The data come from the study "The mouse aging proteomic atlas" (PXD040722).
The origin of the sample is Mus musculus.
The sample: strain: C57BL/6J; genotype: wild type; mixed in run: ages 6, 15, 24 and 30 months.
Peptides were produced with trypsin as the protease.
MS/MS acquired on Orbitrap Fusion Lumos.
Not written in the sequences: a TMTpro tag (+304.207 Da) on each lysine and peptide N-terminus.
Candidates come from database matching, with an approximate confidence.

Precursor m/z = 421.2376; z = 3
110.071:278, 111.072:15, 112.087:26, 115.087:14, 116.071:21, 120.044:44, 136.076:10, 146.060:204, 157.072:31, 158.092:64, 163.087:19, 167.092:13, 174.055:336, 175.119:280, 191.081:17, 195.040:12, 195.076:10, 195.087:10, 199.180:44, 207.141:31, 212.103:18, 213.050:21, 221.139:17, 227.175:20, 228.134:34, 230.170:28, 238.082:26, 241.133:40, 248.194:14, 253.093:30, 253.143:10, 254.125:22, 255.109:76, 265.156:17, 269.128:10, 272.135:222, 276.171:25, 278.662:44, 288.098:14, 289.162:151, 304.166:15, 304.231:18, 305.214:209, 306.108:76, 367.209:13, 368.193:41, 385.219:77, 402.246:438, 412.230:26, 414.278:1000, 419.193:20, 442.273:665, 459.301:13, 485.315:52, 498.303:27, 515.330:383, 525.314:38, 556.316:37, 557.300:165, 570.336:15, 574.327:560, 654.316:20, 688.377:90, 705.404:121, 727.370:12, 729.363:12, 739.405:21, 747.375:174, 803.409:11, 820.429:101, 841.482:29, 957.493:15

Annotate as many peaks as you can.
175.12: y(1) +R; 289.16: y(2) +N; 402.25: y(3) +I; 515.33: y(4) +I; 705.40: y(5) +W[+3.9949]; 820.43: y(6) +D; 442.27: b(1) +H; 557.30: b(2) +D; 747.38: b(3) +W[+3.9949]; 158.09: y(1)-NH3; 272.14: y(2)-NH3; 385.22: y(3)-NH3; 498.30: y(4)-NH3; 688.38: y(5)-NH3; 803.41: y(6)-NH3; 729.36: b(3)-H2O; 414.28: a(1); 199.18: int. II-CO; 227.18: int. II; 228.13: int. IN; 276.17: int. W[+3.9949]I-CO; 304.17: int. W[+3.9949]I; 306.11: int. DW[+3.9949]; 419.19: int. DW[+3.9949]I; 110.07: immonium H; 112.09: immonium R-NH3; 305.21: intact tag

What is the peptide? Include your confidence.
HDW[+3.9949]IINR, probability 0.90